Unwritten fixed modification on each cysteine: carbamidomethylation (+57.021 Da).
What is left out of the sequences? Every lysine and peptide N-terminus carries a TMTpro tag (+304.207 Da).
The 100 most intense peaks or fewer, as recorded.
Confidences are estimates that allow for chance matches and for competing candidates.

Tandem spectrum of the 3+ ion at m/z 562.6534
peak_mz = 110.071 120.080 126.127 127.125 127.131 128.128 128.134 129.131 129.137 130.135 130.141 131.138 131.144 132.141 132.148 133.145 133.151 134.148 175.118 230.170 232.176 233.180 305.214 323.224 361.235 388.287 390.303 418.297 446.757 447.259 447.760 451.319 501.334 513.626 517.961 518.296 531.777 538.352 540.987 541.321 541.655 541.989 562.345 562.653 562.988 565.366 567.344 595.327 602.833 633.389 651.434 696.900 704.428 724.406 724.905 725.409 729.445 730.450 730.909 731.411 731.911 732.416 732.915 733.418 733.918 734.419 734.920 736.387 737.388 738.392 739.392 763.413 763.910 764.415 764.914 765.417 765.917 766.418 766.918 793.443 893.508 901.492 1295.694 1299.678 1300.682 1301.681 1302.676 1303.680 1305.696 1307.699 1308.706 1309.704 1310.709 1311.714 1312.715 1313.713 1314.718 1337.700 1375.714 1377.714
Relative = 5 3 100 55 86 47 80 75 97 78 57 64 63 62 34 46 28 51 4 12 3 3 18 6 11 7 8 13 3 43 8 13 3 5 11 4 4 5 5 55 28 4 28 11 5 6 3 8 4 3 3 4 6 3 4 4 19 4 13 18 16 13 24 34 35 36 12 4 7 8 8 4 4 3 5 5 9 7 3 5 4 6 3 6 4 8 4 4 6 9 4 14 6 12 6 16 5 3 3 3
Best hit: LM(ox)LDGDRNK (high, 98%)
Theoretical neutral mass: 1684.9427 Da
Precursor mass error: -2.6 ppm
Share of listed intensity explained: 71%
Backbone bonds with an ion: 5 of 8
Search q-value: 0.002
From protein: Plastin-3 (PLS3, P13797)
Location: 60-68
Protein's organism: Homo sapiens
Fragment ions:
126.13,reporter
127.13,reporter
127.13,reporter
128.13,reporter
128.13,reporter
129.13,reporter
129.14,reporter
130.14,reporter
130.14,reporter
131.14,reporter
131.14,reporter
132.14,reporter
132.15,reporter
133.15,reporter
133.15,reporter
134.15,reporter
305.21,cleaved tag
361.24,y3^2
390.30,a1
418.30,b1
447.26,y5^2
447.76,y5^2+i
451.32,y1
501.33,b2-64
541.32,parent-64^3
541.66,parent-64^3+i
541.99,parent-64^3+2i
562.65,parent^3
562.99,parent^3+i
565.37,y2
729.45,b4-64
730.45,b4-64+i
793.44,b4
893.51,y5
901.49,b6-64

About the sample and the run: Species sampled: Homo sapiens. For digestion, trypsin was used. For these measurements the instrument was Orbitrap Exploris 480 and fragmentation was done by HCD.